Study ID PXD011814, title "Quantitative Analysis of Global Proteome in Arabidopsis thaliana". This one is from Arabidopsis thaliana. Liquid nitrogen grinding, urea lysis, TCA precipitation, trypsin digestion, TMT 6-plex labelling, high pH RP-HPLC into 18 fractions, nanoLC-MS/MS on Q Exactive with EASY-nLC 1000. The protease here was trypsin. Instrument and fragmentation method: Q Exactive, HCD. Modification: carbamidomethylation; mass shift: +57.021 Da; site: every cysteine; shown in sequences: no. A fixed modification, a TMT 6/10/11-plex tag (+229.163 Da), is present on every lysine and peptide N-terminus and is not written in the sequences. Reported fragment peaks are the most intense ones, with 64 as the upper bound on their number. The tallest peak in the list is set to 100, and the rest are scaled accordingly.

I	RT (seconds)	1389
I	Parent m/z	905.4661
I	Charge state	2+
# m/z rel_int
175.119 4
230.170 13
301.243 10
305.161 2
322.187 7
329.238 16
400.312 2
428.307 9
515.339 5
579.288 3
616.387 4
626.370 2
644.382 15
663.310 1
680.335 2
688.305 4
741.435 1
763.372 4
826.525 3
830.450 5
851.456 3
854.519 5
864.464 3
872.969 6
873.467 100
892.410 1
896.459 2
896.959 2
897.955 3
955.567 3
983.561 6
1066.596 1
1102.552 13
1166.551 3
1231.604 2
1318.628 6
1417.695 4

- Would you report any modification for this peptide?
  Yes: oxidation on M8.

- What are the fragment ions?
  175.119 -> y1, 230.170 -> cleaved tag, 301.243 -> a1, 305.161 -> y2-NH3, 322.187 -> y2, 329.238 -> b1, 400.312 -> a2, 428.307 -> b2, 515.339 -> b3, 579.288 -> y4, 616.387 -> a4, 626.370 -> b4-H2O, 644.382 -> b4, 663.310 -> y5-NH3, 680.335 -> y5, 741.435 -> b5, 763.372 -> y6-CH4SO, 826.525 -> a6, 854.519 -> b6, 873.467 -> precursor-CH4SO²⁺, 892.410 -> y7-CH4SO, 896.459 -> precursor-H2O²⁺, 896.959 -> precursor-NH3²⁺, 955.567 -> a7, 983.561 -> b7, 1066.596 -> b8-CH4SO, 1102.552 -> y9-CH4SO, 1166.551 -> y9, 1318.628 -> y11-CH4SO, 1417.695 -> y12-CH4SO

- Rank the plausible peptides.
  - VVSEPIEM(ox)TQEFR (99%)

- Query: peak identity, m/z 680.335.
  m/z 680.335 is assigned as y5, that is, the last 5 residues (TQEFR), charge 1+.

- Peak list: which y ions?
  y1, y2, y4, y5 and y9.

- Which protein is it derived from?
  NADH dehydrogenase [ubiquinone] iron-sulfur protein 3 (NAD9, Q95748), residues 164 to 176 (shared; other genes: 2).

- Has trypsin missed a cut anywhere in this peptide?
  The peptide contains none.